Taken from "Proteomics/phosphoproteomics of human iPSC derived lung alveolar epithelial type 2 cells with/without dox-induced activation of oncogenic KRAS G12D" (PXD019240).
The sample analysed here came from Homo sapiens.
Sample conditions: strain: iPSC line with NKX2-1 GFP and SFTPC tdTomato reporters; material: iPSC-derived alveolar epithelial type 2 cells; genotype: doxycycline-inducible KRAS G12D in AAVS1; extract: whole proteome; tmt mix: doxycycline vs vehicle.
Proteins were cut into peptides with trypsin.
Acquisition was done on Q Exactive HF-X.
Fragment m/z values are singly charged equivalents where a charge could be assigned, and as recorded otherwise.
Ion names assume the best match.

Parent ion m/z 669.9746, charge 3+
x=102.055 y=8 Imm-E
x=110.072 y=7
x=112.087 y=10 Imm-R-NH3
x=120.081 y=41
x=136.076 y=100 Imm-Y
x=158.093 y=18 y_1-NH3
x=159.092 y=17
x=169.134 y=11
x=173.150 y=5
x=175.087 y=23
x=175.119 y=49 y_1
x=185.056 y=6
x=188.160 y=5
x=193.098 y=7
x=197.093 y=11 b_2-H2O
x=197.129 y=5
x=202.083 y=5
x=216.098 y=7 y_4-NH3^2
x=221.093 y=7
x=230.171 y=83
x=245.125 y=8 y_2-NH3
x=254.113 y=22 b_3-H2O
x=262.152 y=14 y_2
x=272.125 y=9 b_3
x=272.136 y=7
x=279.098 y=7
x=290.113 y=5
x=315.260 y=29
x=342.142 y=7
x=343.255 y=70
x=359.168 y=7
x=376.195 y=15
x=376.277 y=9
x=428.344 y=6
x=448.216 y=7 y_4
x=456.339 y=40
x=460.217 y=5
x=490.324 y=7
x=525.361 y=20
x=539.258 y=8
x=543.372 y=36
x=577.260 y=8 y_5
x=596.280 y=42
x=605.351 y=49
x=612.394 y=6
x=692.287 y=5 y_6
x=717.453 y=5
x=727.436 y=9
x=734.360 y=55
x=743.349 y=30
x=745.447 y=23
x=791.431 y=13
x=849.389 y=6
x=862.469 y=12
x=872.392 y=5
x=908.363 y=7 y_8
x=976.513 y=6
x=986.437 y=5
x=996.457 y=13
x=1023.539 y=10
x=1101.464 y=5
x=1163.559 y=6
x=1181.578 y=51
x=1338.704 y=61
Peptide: (+42.01)-ATGLGEPVYGLSEDEGESR
Reliability: highly likely
Alternatives: none found
Formula: C84H130N22O35; Precursor mass error: -2.4 ppm; Explained intensity: 24%; Organism: Homo sapiens; Measured neutral mass: 2006.902 Da